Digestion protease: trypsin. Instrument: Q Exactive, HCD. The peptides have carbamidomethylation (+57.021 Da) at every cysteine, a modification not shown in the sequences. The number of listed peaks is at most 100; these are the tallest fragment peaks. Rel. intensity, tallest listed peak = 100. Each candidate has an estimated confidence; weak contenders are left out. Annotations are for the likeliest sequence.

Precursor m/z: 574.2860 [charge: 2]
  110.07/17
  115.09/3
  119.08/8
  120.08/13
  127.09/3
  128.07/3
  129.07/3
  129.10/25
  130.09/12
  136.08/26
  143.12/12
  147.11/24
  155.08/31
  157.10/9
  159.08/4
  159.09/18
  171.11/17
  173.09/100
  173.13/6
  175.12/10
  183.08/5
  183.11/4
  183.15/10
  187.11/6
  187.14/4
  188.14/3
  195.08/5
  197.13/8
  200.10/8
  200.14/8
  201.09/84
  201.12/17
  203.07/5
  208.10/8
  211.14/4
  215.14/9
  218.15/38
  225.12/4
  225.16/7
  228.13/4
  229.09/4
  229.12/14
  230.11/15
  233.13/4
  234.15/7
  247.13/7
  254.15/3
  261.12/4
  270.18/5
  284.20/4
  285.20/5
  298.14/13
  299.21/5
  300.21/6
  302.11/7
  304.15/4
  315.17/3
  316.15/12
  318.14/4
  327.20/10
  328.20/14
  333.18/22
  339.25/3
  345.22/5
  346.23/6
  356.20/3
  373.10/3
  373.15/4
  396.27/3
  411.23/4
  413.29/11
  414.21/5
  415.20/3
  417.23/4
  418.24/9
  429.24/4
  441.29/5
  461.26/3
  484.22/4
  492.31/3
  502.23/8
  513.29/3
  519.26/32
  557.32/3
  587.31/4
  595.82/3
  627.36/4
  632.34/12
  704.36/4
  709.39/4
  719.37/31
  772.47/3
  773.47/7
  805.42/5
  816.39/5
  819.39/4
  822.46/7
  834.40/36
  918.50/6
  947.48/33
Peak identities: 173.09: a2; 201.09: b2; 218.15: y2; 834.40: y7; 947.48: y8; 519.26: y4; 719.37: y6; 129.10: y1-H2O; 147.11: y1; 333.18: y3; 159.09: W immonium; 201.12: y2-NH3; 229.12: internal LD; 130.09: y1-NH3; 632.34: y5; 316.15: y3-NH3; 502.23: y4-NH3; 200.14: y2-H2O; 302.11: internal WD; 183.08: b2-H2O; 816.39: y7-H2O; 203.07: internal DS; 373.15: internal WDA; 315.17: y3-H2O; 415.20: internal LWD
Top hit: AELDSLWDAK (99%)
Modifications: none
Calculated mass: 1146.5557 Da
Cleavages seen: 8 of 9
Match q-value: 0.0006
Residues whose order the peaks leave open: A1-E2